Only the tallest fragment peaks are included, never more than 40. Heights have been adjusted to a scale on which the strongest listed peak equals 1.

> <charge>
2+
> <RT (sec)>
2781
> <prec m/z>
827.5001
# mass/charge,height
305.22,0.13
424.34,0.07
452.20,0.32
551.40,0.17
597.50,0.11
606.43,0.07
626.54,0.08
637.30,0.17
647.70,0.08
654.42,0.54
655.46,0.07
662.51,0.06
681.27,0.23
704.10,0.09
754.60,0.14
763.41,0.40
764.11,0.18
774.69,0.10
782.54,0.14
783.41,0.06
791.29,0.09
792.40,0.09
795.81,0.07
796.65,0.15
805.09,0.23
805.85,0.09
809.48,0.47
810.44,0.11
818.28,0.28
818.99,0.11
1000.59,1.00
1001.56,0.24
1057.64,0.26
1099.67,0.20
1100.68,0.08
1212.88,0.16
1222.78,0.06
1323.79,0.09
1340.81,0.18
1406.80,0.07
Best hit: KK(+57.02)QIVPQITEALTK
Confidence: 70%
Observed mass: 1652.986 Da
Peak annotations: y6 662.51 | y8^2 +QI 452.20 | y9 +P 1000.59 | y10 +V 1099.67 | y11 +I 1212.88 | y12 +Q 1340.81 | y13^2 +K(+57.02) 763.41 | b5 654.42 | b10 1222.78 | b11^2 +A 647.70 | b12 +L 1406.80 | b12^2 704.10 | y12-NH3 1323.79 | b3-H2O 424.34 | b5-NH3 637.30 | a5 626.54 | b13^2 or y13-H2O^2 754.60 | precursor-H2O^2 818.28 | b5 isotope 655.46 | y9 isotope 1001.56 | y10 isotope 1100.68

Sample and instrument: Species of origin: Staphylococcus aureus subsp. aureus str. Newman. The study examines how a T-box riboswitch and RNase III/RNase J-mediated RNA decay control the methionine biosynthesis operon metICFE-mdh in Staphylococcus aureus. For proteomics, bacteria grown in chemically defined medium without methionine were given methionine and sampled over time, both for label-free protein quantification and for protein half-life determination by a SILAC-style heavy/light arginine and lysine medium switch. Experimental condition: strain: Newman; material: cells; medium: chemically defined medium without methionine; treatment: methionine addition after methionine deprivation; dose: 10 mM methionine; time: 240 min after methionine addition; method: Orbitrap Elite, label-free. Proteolysis was carried out with trypsin. Precursors were fragmented using CID. Fragments were measured at unit resolution, so match them within 0.5 m/z.